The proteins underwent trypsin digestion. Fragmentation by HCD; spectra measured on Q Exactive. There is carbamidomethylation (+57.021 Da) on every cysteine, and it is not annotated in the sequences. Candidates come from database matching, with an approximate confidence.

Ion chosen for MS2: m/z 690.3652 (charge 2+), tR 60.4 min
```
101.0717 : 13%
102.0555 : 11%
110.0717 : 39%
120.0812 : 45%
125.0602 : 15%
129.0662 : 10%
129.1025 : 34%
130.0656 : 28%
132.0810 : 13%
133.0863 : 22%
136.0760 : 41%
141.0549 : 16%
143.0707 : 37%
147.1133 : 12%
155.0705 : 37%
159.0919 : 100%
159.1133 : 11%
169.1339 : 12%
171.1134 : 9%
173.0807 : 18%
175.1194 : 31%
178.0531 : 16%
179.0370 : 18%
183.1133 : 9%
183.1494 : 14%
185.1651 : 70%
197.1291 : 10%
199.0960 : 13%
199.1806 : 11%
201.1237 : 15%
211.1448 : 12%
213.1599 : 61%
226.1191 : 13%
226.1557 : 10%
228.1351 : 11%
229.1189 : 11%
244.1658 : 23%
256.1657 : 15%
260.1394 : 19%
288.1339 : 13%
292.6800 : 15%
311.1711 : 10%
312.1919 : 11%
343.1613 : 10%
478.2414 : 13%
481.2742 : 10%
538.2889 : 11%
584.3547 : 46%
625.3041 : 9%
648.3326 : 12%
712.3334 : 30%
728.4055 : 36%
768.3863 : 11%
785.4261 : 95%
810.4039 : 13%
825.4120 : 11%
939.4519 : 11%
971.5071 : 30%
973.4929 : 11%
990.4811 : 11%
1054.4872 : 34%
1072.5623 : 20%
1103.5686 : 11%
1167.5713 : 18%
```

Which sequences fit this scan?
VLIDNLSFSM(+15.99)PK (highly likely, 90%)

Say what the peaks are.
147.1133	y1
244.1658	y2
625.3041	y5
712.3334	y6
825.4120	y7
939.4519	y8
1054.4872	y9
1167.5713	y10
213.1599	b2
129.1025	y1-18
226.1557	y2-18
648.3326	y6-64
1103.5686	y10-64
538.2889	b5-17
1072.5623	b10-64
185.1651	a2
343.1613	int(IDN)
120.0812	F immonium

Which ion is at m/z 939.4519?
Peak m/z 939.4519 -> y8: the last 8 residues (NLSFSMPK), charge 1+.

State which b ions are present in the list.
b2.